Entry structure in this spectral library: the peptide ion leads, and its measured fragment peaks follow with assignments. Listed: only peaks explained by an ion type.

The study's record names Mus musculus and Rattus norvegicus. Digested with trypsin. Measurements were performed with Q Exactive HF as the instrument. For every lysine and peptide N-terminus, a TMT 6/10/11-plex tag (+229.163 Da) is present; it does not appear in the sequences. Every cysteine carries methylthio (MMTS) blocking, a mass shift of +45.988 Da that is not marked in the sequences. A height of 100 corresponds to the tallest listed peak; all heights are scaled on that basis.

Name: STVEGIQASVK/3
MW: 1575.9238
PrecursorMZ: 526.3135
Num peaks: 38
143.117 9 int(GI-28)
159.076 1 int(AS)
169.060 1 int(EG-18)
171.112 2 int(GI)
172.107 2 int(QA-28)
173.127 1 int(TV-28)
187.071 1 int(EG)
200.102 2 int(QA)
201.122 1 int(TV)
230.169 52 cleaved tag
238.175 1 y2^2
242.148 2 int(IQ)
289.206 6 a1
317.201 15 b1
372.231 7 y5-18^2
376.273 74 y1
390.253 11 a2
400.237 7 b2-18
418.247 36 b2
475.342 29 y2
489.321 12 a3
499.305 2 b3-18
517.316 29 b3
520.308 1 prec-18^3
562.374 41 y3
615.398 1 y4-18
618.363 5 a4
633.410 35 y4
646.358 30 b4
685.370 4 b5-18
703.379 100 b5
743.456 2 y5-18
744.441 10 y5-17
761.466 10 y5
788.465 10 a6
798.459 2 b6-18
816.462 30 b6
944.526 3 b7
Confidence: 99%

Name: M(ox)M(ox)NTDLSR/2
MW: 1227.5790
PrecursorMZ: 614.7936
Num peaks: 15
112.087 2 R-17 immonium
158.091 9 y1-17
175.118 18 y1
230.169 17 cleaved tag
245.123 10 y2-17
262.149 3 y2
357.222 2 y3-18
358.206 1 y3-17
375.232 32 y3
490.259 3 y4
582.794 100 prec-64^2
705.351 3 y6
788.386 3 y7-64
790.356 7 b5-64
854.352 3 b5
Confidence: 99%